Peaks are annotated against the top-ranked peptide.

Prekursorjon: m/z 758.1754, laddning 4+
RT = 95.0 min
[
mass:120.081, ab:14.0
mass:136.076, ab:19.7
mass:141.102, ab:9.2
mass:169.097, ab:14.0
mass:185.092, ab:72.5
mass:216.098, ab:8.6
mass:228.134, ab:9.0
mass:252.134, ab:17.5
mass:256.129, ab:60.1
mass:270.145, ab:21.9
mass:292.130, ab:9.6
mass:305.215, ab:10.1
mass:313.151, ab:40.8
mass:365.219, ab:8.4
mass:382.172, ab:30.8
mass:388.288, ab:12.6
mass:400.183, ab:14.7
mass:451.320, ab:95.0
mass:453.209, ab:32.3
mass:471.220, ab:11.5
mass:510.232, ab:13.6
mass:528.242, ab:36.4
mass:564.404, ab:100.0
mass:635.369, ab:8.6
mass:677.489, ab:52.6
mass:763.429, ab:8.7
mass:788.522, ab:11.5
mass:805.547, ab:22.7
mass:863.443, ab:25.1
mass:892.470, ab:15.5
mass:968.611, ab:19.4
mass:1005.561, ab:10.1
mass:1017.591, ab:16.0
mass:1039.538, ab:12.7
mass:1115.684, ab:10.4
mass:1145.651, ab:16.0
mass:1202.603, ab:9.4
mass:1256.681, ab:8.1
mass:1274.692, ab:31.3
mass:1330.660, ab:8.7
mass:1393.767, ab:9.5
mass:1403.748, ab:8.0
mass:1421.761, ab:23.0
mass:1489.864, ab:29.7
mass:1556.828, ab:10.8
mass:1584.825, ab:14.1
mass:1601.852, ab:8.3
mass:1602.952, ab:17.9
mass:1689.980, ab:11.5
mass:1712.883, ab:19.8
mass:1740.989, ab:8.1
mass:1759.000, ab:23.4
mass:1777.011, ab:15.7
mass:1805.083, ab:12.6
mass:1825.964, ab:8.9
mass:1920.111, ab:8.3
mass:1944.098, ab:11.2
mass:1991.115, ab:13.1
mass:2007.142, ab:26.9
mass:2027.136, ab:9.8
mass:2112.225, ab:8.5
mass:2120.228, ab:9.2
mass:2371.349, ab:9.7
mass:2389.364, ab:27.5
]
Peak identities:
451.32 y1
564.40 y2
677.49 y3
805.55 y4
968.61 y5
1115.68 y6
1805.08 y9
1920.11 y10
2007.14 y11
2120.23 y12
2389.36 y15
185.09 b2
256.13 b3
313.15 b4
400.18 b5
471.22 b6
528.24 b7
788.52 y4-NH3
2371.35 y15-H2O
382.17 b5-H2O
453.21 b6-H2O
510.23 b7-H2O
228.13 a3
141.10 internal-PA-CO
169.10 internal-PA
216.10 internal-AGS
252.13 internal-PAT-H2O
270.15 internal-PAT
292.13 internal-YQ
635.37 internal-SDK[+304.2071]
763.43 internal-SDK[+304.2071]Q
120.08 imm. F
136.08 imm. Y
305.22 tag ion
Peptide: [+42.0106]-AAAGSAGLPATISDK[+304.2071]QEFYQLLK[+304.2071]
Conf.: 99%
Modifications: acetylation on the N-terminus, a TMTpro tag on K15 and a TMTpro tag on K23 | Formula: C125[13C]14H223N29[15N]4O41 | Calculated monoisotopic mass: 3028.6730 Da | Mass error: -0.2 ppm | Bond coverage: 17 of 22 | Source protein: Ran-binding protein 6 (Ranbp6, D4A634) | Neutral mass: 3028.672 Da

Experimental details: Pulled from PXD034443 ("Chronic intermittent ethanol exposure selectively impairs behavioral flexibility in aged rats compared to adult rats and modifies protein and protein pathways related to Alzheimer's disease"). Biological source: Rattus norvegicus. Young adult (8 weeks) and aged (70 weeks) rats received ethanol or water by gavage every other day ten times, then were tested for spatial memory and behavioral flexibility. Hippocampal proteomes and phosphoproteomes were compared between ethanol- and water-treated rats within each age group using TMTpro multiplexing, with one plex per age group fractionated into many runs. Sample conditions: material: hippocampus; time: aged (70 weeks old at start); tmt mix: ethanol gavage and water gavage rats; fraction: 7. The peptides result from digestion with trypsin. Spectra were acquired on Q Exactive HF.